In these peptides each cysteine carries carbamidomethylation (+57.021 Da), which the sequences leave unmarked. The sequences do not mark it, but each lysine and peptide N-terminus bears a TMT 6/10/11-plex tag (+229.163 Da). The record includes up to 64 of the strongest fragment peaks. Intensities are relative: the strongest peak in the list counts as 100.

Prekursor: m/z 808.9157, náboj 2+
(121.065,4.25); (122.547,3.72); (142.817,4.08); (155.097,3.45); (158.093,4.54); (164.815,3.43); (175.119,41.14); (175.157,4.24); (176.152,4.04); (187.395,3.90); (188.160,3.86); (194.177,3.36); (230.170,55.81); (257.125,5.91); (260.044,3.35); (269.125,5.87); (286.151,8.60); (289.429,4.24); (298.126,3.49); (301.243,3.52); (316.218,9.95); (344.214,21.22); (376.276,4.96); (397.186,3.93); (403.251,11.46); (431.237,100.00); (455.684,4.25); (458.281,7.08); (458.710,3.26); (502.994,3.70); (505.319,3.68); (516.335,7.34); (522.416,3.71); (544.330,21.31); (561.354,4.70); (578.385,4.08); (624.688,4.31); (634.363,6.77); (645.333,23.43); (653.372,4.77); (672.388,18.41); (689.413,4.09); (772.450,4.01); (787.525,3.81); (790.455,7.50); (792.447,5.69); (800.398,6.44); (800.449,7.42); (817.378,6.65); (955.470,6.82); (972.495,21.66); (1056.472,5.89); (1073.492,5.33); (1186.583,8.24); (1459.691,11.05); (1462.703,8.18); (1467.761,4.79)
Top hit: NSLQQGDVDGAQR (prob. 99%)
Modifications: only the fixed ones
Molecular formula: C62[13C]4H110N21[15N]O25
Intensity explained: 53%
Source protein: Proline-rich transmembrane protein 2 (Prrt2, E9PUL5)
Location: 302-314
Order not fixed by the main ion series: S2-L3, G6-D7, V8-D9, G10-Q12
Peak identities: 175.119 [y1], 645.333 [y6], 817.378 [y8], 1073.492 [y10], 344.214 [b1], 544.330 [b3], 672.388 [b4], 800.449 [b5], 972.495 [b7], 1186.583 [b9], 158.093 [y1-NH3], 286.151 [y2-NH3], 1056.472 [y10-NH3], 955.470 [b7-NH3], 316.218 [a1], 403.251 [a2], 516.335 [a3], 772.450 [a5], 800.398 [p-NH3++], 257.125 [int QQ], 230.170 [whole tag]

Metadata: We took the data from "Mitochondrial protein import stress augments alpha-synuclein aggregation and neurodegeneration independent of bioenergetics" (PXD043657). Taxonomy: Mus musculus. Conditions of this sample: material: spinal cord, Triton X-100 insoluble fraction; extract: 0.5% Triton X-100 insoluble fraction. Proteolysis: trypsin. Spectra were acquired on Orbitrap Fusion Lumos.